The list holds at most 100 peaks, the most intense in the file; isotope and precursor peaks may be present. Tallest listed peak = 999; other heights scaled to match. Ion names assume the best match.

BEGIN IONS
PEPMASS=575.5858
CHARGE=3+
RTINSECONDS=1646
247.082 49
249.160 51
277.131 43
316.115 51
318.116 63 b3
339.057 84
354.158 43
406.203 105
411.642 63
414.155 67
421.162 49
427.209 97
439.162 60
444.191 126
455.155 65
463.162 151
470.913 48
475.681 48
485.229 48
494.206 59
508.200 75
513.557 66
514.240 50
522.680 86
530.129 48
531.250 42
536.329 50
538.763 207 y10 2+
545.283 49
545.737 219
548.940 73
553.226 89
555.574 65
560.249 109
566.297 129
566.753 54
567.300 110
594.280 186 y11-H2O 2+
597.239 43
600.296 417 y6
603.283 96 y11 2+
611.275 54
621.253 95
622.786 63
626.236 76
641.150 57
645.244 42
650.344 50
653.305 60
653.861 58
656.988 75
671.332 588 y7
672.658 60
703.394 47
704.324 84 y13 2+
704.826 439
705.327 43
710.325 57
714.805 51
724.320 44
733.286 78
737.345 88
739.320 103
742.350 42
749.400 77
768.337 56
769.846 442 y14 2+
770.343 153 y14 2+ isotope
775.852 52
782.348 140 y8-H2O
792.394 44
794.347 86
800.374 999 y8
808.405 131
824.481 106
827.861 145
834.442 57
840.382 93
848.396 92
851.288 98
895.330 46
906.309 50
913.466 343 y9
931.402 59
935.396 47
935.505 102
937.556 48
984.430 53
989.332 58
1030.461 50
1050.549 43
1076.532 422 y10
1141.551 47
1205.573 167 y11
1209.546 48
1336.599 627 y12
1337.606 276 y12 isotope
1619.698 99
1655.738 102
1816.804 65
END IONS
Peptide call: ADMAMEYLEAGHAMGK 99%
Monoisotopic mass: 1723.7368 Da | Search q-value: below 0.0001 | Neutral mass: 1723.736 Da | Order not shown by the fragments: A1-D2, G11-K16

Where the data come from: Sample source (organism): Phytophthora nicotianae. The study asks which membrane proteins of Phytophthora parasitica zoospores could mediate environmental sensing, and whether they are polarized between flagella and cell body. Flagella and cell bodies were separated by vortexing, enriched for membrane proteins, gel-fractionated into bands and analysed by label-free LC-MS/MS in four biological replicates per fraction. The sample: material: zoospore flagella membrane fraction; time: zoospore stage; medium: V8 liquid medium, then 2% water agar for 7 days, zoospores released in water; extract: membrane-enriched (Mem-PER), SDS-PAGE gel band in-gel tryptic digest. Enzyme used for proteolysis: trypsin. For these measurements the instrument was timsTOF Pro.